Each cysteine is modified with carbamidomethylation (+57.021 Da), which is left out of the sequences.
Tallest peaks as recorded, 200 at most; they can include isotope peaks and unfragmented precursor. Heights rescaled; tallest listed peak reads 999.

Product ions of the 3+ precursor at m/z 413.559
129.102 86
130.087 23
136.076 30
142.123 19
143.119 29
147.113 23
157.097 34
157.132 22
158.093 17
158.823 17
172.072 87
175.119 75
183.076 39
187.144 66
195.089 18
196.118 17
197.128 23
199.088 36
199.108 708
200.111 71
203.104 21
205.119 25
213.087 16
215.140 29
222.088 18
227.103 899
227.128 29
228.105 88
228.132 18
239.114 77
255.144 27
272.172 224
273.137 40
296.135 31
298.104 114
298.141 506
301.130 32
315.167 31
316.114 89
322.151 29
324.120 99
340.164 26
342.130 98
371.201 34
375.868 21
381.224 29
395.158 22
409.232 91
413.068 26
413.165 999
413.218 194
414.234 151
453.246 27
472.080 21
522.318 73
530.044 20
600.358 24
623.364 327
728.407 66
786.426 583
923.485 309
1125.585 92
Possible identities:
1. ITTHYTIHPR (99%)
Modified residues: none | Calculated mass: 1237.6568 Da | Share of listed intensity explained: 30% | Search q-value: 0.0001 | Measured neutral mass: 1237.655 Da | Order not fixed by the main ion series: none
Peak identities: 136.076 -> imm. Y, 158.093 -> y1-NH3, 175.119 -> y1, 187.144 -> a2, 197.128 -> b2-H2O, 205.119 -> y3^2+, 215.140 -> b2, 227.128 -> b4^2+, 255.144 -> y2-NH3, 272.172 -> y2, 322.151 -> internal TTH-H2O, 340.164 -> internal TTH, 375.868 -> y9^3+, 409.232 -> y3, 453.246 -> b4, 522.318 -> y4, 623.364 -> y5, 786.426 -> y6, 923.485 -> y7, 1125.585 -> y9

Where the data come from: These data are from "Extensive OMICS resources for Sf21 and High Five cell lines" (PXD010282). Organisms in this study: Spodoptera frugiperda and Trichoplusia ni. Sample conditions: strain: High Five; material: cells; extract: tryptic peptides, high pH reversed-phase prefractionated; method: MaxQuant Andromeda peak list, HCD FTMS. The proteins were cleaved with trypsin. These are deconvoluted peaks, so an ion of higher charge, the precursor included, can appear at its 1+ m/z.